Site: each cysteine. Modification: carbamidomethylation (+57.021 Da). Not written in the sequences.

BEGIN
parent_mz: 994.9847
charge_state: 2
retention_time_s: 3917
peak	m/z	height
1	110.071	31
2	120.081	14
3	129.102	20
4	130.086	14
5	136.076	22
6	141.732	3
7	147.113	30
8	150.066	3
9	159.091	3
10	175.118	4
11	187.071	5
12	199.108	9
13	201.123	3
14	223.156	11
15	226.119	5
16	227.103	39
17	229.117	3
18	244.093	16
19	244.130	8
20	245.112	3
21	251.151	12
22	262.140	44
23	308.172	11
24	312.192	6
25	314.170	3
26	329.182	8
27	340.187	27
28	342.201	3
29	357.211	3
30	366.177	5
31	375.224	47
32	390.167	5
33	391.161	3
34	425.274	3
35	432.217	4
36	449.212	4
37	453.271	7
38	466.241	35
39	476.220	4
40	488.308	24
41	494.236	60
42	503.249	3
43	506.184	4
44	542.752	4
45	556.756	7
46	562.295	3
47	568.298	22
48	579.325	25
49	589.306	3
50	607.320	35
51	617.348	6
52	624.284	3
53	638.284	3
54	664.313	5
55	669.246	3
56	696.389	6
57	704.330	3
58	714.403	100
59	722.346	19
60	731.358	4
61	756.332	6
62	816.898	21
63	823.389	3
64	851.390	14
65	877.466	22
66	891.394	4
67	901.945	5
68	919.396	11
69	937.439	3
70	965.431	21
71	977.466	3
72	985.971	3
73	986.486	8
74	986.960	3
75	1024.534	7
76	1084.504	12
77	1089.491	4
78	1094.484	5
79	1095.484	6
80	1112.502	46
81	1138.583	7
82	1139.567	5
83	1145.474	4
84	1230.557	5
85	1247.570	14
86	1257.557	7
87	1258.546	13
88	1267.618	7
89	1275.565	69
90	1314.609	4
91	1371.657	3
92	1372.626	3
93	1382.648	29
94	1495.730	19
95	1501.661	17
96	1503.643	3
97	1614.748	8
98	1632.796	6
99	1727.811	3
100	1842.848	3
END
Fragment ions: 714.403 = y(6) | 1275.565 = b(11) | 494.236 = b(5) | 375.224 = y(3) | 1112.502 = b(10) | 262.140 = y(2) | 227.103 = int(PE) | 466.241 = a(5) | 607.320 = b(6) | 110.071 = imm H | 147.113 = y(1) | 1382.648 = y(11) | 340.187 = int(PEI) | 579.325 = a(6) | 488.308 = y(4) | 136.076 = imm Y | 568.298 = int(PEILD) | 877.466 = y(7) | 965.431 = b(9) | 816.898 = y(13)^2 | 129.102 = y(1)-H2O | 1495.730 = y(12) | 722.346 = b(7) | 1501.661 = b(13) | 244.093 = b(3) | 851.390 = b(8) | 1247.570 = a(11) | 130.086 = y(1)-NH3 | 120.081 = imm F | 1258.546 = b(11)-NH3 | 1084.504 = a(10) | 251.151 = int(LH) | 223.156 = int(LH-CO) | 308.172 = int(GLH) | 199.108 = int(PE-CO) | 244.130 = y(2)-H2O | 1614.748 = b(14) | 556.756 = b(10)^2 | 1138.583 = y(9) | 453.271 = int(PEIL) | 1267.618 = y(10) | 1024.534 = y(8) | 1257.557 = b(11)-H2O | 617.348 = y(5) | 1095.484 = b(10)-NH3 | 696.389 = y(6)-H2O | 1632.796 = y(13) | 390.167 = int(YPE) | 366.177 = int(HID) | 187.071 = b(2) | 1094.484 = b(10)-H2O | 901.945 = y(15)^2 | 506.184 = int(DENF) | 229.117 = int(ID) | 589.306 = b(6)-H2O | 391.161 = int(ENF) | 1372.626 = b(12) | 704.330 = b(7)-H2O | 937.439 = a(9) | 201.123 = int(ID-CO) | 245.112 = y(2)-NH3 | 985.971 = precursor-H2O^2 | 823.389 = a(8) | 342.201 = int(ILD) | 357.211 = y(3)-H2O | 1842.848 = b(16) | 503.249 = int(YPEI) | 638.284 = b(11)^2
Best candidate: GEGLHIDENFYPEILDK
Posterior probability: 99%
PTMs: none
Calculated monoisotopic mass: 1987.9527 Da
Precursor mass error: +1.1 ppm
Share of listed intensity explained: 89%
Bonds covered: 15 of 16

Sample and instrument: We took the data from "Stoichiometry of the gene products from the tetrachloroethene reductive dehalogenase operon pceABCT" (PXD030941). Sample origin: Dehalobacter restrictus. Digestion protease: trypsin. Data were collected with HCD fragmentation on Orbitrap Exploris 480.